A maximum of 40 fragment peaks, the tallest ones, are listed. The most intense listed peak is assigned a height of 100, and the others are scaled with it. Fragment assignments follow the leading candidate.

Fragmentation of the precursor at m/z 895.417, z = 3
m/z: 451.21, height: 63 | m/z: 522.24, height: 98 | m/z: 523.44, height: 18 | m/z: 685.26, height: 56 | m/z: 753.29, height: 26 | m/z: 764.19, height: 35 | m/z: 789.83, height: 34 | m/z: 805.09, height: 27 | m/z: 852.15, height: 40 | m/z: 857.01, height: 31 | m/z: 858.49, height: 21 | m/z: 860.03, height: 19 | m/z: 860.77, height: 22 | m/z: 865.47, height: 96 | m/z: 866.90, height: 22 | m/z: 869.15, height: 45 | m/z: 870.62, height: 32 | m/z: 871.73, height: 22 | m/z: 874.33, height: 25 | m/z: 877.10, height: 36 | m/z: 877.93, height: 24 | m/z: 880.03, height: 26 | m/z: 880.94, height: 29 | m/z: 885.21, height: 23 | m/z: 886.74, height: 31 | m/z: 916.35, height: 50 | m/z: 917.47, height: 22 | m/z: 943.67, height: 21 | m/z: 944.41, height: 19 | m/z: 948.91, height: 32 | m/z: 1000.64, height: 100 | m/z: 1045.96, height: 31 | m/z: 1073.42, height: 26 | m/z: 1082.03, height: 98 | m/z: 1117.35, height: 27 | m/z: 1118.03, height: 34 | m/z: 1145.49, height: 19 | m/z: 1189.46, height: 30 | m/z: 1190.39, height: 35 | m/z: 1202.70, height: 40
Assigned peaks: y1 451.21, y2 522.24, y2 isotope 523.44, y3 685.26, b4 753.29, y10^2 805.09, y11^2 885.21, b11^2 886.74, b5 916.35, b5 isotope 917.47, b12^2 943.67, b13^2 1000.64, y6 1073.42, b14^2 1082.03, b15^2 1117.35, b7 1189.46
Proposed peptide: [TMTpro]-DDFAYC[Carbamidomethyl]LN[Deamidated]C[Carbamidomethyl]FC[Carbamidomethyl]DLYAK[TMTpro] (95%)
Calculated monoisotopic mass: 2683.2254 Da
Bonds covered: 10 of 15
Source protein: Four and a half LIM domains protein 2 (FHL2, Q14192)
Location: 204-219
Protein's organism: Homo sapiens
Measured neutral mass: 2683.229 Da
Residues whose order the peaks leave open: D1-A4, N8-F10

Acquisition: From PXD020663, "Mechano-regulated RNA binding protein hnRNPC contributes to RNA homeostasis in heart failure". Sampled organism(s): Homo sapiens. Proteins were cut into peptides with trypsin. Which instrument and fragmentation? Orbitrap Fusion Lumos and CID. Low-resolution MS/MS; allow 0.5 m/z on fragment masses.